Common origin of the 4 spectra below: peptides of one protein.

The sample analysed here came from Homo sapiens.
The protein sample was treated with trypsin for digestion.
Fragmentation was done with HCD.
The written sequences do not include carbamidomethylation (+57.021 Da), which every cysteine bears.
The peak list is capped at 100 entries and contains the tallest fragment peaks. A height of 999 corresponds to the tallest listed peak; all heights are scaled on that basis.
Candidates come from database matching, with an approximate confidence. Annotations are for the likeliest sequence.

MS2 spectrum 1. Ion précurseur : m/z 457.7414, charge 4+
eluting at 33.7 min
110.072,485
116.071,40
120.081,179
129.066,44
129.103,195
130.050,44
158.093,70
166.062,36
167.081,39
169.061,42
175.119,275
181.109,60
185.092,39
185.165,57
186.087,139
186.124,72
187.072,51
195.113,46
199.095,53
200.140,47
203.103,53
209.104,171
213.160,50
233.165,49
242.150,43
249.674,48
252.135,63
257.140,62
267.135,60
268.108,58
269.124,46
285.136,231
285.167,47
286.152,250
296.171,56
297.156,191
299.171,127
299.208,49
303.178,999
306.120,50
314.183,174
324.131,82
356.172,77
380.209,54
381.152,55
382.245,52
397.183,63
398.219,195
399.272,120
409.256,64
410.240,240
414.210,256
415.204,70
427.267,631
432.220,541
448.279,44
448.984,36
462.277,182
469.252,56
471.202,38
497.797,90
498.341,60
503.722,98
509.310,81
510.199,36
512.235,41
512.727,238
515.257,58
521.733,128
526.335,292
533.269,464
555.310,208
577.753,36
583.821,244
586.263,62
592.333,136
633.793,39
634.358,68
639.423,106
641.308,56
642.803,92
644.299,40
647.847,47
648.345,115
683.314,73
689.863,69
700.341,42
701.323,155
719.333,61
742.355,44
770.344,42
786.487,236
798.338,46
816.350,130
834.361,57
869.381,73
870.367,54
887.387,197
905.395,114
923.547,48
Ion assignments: 175.12 = y1 +R, 303.18 = y2 +Q, 432.22 = y3 +E, 533.27 = y4 +T, 267.14 = y4++, 719.33 = y6 +GQ(+0.98), 834.36 = y7 +D, 905.40 = y8 +A, 521.73 = y9++ +H, 397.18 = y10+++ +F, 186.12 = b2 +KG, 314.18 = b3 +Q, 427.27 = b4 +L, 526.34 = b5 +V, 639.42 = b6 +L, 786.49 = b7 +F, 923.55 = b8 +H, 462.28 = b8++, 497.80 = b9++ +A, 555.31 = b10++ +D, 583.82 = b11++ +G, 648.35 = b12++ +Q(+0.98), 158.09 = y1-NH3, 285.17 = y2-H2O, 286.15 = y2-NH3, 414.21 = y3-H2O, 515.26 = y4-H2O, 644.30 = y5-H2O, 701.32 = y6-H2O, 816.35 = y7-H2O, 887.39 = y8-H2O, 512.73 = y9-H2O++, 586.26 = y10-H2O++, 642.80 = y11-H2O++, 296.17 = b3-H2O, 297.16 = b3-NH3, 409.26 = b4-H2O, 410.24 = b4-NH3, 509.31 = b5-NH3, 689.86 = b13-H2O++, 399.27 = a4, 498.34 = a5, 181.11 = int. HA-CO, 185.17 = int. LV-CO, 186.09 = int. GQ, 187.07 = int. AD, 209.10 = int. HA, 213.16 = int. LV, 242.15 = int. QL, 257.14 = int. FH-CO, 285.14 = int. FH, 299.17 = int. GQL, 324.13 = int. HAD, 356.17 = int. FHA, 381.15 = int. HADG, 398.22 = int. LFH, 471.20 = int. FHAD, 110.07 = Imm-H, 120.08 = Imm-F
Candidates:
  KGQLVLFHADGQ(+0.98)TEQR 99%

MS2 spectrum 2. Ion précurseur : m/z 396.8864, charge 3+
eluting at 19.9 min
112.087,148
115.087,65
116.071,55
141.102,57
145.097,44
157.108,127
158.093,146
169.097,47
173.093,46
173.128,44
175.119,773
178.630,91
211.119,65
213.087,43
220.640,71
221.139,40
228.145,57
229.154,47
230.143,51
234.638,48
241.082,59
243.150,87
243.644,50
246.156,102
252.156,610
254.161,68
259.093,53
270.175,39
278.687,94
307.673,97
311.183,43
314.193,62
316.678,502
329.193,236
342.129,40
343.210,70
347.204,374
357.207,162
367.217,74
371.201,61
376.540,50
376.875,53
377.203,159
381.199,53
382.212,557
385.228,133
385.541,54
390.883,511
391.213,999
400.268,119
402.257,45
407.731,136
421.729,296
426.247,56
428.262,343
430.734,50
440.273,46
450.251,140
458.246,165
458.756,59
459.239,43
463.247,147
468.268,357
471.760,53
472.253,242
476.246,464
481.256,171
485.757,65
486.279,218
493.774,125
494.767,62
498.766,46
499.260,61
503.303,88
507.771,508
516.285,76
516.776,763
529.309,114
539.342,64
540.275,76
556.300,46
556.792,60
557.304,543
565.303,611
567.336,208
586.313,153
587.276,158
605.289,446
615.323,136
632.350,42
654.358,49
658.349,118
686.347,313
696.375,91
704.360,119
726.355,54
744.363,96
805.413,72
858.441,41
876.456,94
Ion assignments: 175.12 = y1 +R, 246.16 = y2 +A, 347.20 = y3 +T, 476.25 = y4 +E, 605.29 = y5 +E, 704.36 = y6 +V, 805.41 = y7 +T, 516.78 = y9++ +RA, 157.11 = b2++ +RR, 243.15 = b4++ +AT, 357.21 = b6++ +VE, 421.73 = b7++ +E, 472.25 = b8++ +T, 507.77 = b9++ +A, 158.09 = y1-NH3, 228.15 = y2-H2O, 329.19 = y3-H2O, 587.28 = y5-H2O, 686.35 = y6-H2O, 367.22 = b3-NH3, 468.27 = b4-NH3, 234.64 = b4-NH3++, 567.34 = b5-NH3, 696.38 = b6-NH3, 463.25 = b8-H2O++, 498.77 = b9-H2O++, 499.26 = b9-NH3++, 390.88 = precursor-H2O+++, 391.21 = precursor-NH3+++, 145.10 = int. AT-CO, 173.09 = int. AT, 241.08 = int. EE-H2O, 259.09 = int. EE, 428.26 = int. RATV, 112.09 = Imm-R-NH3
Candidates:
  RRATVEETAR 99%

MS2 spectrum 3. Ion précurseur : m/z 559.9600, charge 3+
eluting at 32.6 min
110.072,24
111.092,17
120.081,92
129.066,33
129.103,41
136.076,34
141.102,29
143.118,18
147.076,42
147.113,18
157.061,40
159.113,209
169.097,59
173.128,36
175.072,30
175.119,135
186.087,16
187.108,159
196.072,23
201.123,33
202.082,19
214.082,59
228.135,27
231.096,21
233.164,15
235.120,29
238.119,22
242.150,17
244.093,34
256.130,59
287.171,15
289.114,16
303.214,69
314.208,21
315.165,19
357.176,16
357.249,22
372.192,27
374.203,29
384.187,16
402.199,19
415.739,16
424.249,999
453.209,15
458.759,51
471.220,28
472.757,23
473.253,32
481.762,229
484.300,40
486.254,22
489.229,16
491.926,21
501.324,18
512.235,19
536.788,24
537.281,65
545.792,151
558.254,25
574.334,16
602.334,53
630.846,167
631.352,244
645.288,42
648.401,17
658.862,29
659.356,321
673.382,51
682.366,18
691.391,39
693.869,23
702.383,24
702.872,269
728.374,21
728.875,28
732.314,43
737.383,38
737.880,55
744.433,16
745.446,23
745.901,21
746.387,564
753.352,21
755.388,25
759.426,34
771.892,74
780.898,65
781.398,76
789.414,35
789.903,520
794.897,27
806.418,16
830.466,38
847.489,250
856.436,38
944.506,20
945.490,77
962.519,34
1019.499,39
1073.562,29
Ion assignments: 175.12 = y1 +R, 501.32 = y4 +GIR, 648.40 = y5 +F, 847.49 = y7 +AQ, 424.25 = y7++, 962.52 = y8 +N(+0.98), 481.76 = y8++, 545.79 = y9++ +Q, 602.33 = y10++ +L, 630.85 = y11++ +G, 659.36 = y12++ +G, 702.87 = y13++ +S, 746.39 = y14++ +S, 789.90 = y15++ +S, 187.11 = b2 +VS, 484.30 = y4-NH3, 759.43 = y6-NH3, 830.47 = y7-NH3, 415.74 = y7-NH3++, 945.49 = y8-NH3, 473.25 = y8-NH3++, 537.28 = y9-NH3++, 693.87 = y13-H2O++, 737.38 = y14-H2O++, 737.88 = y14-NH3++, 780.90 = y15-H2O++, 781.40 = y15-NH3++, 169.10 = b2-H2O, 256.13 = b3-H2O, 159.11 = a2, 147.08 = int. SS-CO, 157.06 = int. SS-H2O, 175.07 = int. SS, 202.08 = int. SGG, 228.14 = int. GGL, 242.15 = int. LQ, 244.09 = int. QN(+0.98), 289.11 = int. SSGG, 315.17 = int. SGGL, 357.18 = int. LQN(+0.98), 120.08 = Imm-F, 631.35 = y11++ isotope
Candidates:
  VSSSGGLQN(+0.98)AQFGIRR 99%

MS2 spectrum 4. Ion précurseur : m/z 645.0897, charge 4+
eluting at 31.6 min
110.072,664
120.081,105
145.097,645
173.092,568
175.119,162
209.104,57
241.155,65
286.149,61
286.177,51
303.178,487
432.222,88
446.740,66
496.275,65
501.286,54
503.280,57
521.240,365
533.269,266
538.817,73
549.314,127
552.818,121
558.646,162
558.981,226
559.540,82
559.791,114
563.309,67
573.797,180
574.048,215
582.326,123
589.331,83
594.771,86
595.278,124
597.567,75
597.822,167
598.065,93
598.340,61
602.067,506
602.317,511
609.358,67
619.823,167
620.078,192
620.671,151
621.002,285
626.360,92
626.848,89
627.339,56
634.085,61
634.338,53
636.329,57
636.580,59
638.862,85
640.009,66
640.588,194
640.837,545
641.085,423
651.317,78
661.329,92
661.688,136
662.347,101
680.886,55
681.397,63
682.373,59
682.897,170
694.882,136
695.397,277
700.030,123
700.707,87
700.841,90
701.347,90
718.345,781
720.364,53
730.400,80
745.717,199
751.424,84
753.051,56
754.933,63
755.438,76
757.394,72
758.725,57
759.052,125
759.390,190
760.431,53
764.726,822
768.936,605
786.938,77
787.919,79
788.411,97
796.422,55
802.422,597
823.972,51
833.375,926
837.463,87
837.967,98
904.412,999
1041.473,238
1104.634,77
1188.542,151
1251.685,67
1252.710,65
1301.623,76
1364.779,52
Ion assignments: 175.12 = y1 +R, 303.18 = y2 +Q, 432.22 = y3 +E, 533.27 = y4 +T, 661.33 = y5 +Q, 718.35 = y6 +G, 833.38 = y7 +D, 904.41 = y8 +A, 1041.47 = y9 +H, 521.24 = y9++, 1188.54 = y10 +F, 594.77 = y10++, 1301.62 = y11 +L, 651.32 = y11++, 700.84 = y12++ +V, 757.39 = y13++ +L, 661.69 = y17+++, 700.03 = y18+++ +D, 745.72 = y19+++ +H, 764.73 = y20+++ +G, 573.80 = y20++++, 802.42 = y21+++ +I, 602.07 = y21++++, 619.82 = y22++++ +A, 173.09 = b2 +TA, 286.18 = b3 +I, 595.28 = b6 +GHD, 589.33 = b11++, 638.86 = b12++ +V, 695.40 = b13++ +L, 768.94 = b14++ +F, 837.46 = b15++ +H, 558.65 = b15+++, 582.33 = b16+++ +A, 620.67 = b17+++ +D, 759.05 = b21+++, 286.15 = y2-NH3, 760.43 = b14-NH3++, 145.10 = a2, 640.59 = precursor-H2O++++, 640.84 = precursor-NH3++++, 209.10 = int. HA, 110.07 = Imm-H, 120.08 = Imm-F, 558.98 = b15+++ isotope, 574.05 = y20++++ isotope, 602.32 = y21++++ isotope, 620.08 = y22++++ isotope, 621.00 = b17+++ isotope, 641.09 = precursor-NH3++++ isotope, 701.35 = y12++ isotope, 759.39 = b21+++ isotope, 837.97 = b15++ isotope
Candidates:
  TAIGHDRKGQLVLFHADGQTEQR 99%

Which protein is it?
N-acetylglucosamine-1-phosphodiester alpha-N-acetylglucosaminidase (NAGPA, Q9UK23).

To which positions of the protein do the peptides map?
RRATVEETAR (119-128), VSSSGGLQNAQFGIRR (159-174), TAIGHDRKGQLVLFHADGQTEQR (241-263), KGQLVLFHADGQTEQR (248-263).

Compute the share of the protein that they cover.
A total of 49 of 515 residues (10%).